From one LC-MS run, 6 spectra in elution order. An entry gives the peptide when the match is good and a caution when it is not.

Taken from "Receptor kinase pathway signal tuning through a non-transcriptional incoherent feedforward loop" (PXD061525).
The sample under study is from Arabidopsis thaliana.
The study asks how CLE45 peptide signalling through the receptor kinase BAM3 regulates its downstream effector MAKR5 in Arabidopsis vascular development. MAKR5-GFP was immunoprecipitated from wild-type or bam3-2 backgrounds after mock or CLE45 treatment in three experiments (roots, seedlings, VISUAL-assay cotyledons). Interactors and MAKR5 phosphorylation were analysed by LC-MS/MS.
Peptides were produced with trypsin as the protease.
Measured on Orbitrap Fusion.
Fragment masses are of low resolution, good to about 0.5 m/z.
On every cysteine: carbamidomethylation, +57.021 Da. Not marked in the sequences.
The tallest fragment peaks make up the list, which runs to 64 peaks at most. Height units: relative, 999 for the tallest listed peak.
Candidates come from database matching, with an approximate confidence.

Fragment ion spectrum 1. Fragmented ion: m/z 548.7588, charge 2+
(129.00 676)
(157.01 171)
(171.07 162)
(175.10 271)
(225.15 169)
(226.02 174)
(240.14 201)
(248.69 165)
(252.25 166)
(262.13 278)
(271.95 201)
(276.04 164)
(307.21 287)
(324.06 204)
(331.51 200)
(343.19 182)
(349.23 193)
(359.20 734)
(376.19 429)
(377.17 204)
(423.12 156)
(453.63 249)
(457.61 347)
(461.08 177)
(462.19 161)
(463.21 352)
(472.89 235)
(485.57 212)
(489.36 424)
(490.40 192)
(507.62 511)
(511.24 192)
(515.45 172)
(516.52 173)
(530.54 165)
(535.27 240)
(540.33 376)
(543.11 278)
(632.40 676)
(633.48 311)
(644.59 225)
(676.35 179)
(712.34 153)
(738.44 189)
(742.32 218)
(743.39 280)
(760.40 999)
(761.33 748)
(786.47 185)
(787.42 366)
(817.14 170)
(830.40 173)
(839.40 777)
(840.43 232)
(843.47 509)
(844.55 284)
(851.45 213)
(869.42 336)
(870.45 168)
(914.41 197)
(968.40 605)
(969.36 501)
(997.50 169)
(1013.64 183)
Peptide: KEYAMDPSR (prob. 90%)
Modifications: none | Molecular formula: C46H73N13O16S
Labelled peaks: y1 +R (175.10); y2 +S (262.13); y3 +P (359.20); y6 +AMD (676.35); y7 +Y (839.40); y8 +E (968.40); b6 (738.44); y1-H2O (157.01); b2-H2O (240.14); y7 M+1 (840.43)

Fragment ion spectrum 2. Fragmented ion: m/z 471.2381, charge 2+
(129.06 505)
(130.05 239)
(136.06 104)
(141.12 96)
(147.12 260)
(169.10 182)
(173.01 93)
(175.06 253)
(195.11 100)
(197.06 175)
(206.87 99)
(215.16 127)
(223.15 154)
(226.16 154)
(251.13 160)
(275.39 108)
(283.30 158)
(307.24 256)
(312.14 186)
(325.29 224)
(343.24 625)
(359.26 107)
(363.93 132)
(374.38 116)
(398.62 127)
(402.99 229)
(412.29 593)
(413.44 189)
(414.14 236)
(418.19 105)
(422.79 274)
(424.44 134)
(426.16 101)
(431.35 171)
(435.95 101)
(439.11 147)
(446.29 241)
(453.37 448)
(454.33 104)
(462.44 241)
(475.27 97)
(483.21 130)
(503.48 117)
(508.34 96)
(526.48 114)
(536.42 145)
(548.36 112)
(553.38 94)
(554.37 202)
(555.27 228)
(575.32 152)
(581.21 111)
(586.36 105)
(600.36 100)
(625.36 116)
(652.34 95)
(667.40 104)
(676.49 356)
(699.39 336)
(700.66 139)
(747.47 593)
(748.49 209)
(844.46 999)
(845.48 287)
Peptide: PPATGDIDR (prob. 98%)
Modifications: none | Molecular formula: C39H64N12O15 | From protein: Serine/threonine-protein phosphatase PP2A-5 catalytic subunit (PP2A5, O04951) | Organism: Arabidopsis thaliana
Labelled peaks: y1 +R (175.06); y5 (575.32); y6 +T (676.49); y7 +A (747.47); y7(2+) (374.38); y8 +P (844.46); b2 +PP (195.11); b5 +ATG (424.44); b7 +DI (652.34); precursor-H2O(2+) (462.44); y7 M+1 (748.49); y8 M+1 (845.48)

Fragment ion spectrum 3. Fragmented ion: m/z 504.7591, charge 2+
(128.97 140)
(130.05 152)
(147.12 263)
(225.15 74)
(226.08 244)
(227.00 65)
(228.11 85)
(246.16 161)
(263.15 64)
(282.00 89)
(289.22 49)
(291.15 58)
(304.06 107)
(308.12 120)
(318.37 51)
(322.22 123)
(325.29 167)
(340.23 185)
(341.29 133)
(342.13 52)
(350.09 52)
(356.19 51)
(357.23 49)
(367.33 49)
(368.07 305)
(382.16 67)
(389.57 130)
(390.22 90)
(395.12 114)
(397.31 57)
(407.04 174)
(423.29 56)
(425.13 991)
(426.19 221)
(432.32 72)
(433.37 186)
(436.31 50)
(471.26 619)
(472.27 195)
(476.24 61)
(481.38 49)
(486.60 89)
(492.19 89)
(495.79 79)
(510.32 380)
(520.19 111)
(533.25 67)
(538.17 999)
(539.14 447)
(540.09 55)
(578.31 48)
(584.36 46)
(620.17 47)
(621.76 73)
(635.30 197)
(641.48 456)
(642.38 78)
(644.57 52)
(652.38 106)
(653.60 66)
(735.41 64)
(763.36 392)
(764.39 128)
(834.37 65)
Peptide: no peptide assigned

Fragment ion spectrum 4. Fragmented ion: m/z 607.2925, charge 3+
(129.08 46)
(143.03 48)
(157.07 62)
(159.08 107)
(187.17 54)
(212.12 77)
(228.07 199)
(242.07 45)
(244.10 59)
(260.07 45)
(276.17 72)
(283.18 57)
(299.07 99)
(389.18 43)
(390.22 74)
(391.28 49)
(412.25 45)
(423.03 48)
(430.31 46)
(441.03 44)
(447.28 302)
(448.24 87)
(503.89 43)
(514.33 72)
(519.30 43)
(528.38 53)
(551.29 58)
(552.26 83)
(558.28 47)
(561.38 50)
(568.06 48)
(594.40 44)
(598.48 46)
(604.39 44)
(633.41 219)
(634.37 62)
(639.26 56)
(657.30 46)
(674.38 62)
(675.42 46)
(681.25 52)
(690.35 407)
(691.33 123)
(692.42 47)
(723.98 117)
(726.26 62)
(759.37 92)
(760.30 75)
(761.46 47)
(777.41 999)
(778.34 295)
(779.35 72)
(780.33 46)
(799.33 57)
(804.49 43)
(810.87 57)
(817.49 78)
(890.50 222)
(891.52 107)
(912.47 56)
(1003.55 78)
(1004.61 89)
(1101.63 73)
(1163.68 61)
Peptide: no peptide assigned

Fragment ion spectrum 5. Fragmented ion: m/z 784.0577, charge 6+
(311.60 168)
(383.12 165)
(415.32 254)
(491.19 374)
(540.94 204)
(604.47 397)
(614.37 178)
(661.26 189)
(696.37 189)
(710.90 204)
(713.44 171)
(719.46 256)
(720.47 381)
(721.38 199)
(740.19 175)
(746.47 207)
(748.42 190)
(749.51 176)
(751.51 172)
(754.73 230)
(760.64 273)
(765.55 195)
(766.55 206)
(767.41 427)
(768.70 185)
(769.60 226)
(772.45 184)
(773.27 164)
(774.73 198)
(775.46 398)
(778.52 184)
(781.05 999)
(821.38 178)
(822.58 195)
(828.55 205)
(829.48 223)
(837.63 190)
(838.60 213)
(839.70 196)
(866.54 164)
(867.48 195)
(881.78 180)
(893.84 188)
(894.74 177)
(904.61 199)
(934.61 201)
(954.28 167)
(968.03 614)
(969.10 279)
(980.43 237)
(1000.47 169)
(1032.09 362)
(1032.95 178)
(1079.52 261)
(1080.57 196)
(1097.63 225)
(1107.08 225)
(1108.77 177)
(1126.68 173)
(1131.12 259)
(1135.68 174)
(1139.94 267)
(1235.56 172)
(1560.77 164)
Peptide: unidentified

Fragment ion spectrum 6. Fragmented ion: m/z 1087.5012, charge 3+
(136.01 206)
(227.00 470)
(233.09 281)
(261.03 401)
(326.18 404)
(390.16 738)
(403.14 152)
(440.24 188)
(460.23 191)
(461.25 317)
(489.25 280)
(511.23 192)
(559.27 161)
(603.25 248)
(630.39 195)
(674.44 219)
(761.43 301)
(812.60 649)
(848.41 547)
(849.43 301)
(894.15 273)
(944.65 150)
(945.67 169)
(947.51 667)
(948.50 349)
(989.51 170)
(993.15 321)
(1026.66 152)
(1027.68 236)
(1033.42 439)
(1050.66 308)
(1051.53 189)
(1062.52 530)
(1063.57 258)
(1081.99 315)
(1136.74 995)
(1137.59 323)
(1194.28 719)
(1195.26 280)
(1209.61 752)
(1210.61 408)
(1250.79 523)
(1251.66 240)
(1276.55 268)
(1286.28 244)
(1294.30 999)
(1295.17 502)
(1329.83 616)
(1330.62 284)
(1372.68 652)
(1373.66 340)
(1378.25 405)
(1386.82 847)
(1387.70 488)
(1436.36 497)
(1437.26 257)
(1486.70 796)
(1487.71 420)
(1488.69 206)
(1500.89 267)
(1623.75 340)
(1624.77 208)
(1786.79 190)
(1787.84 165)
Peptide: unknown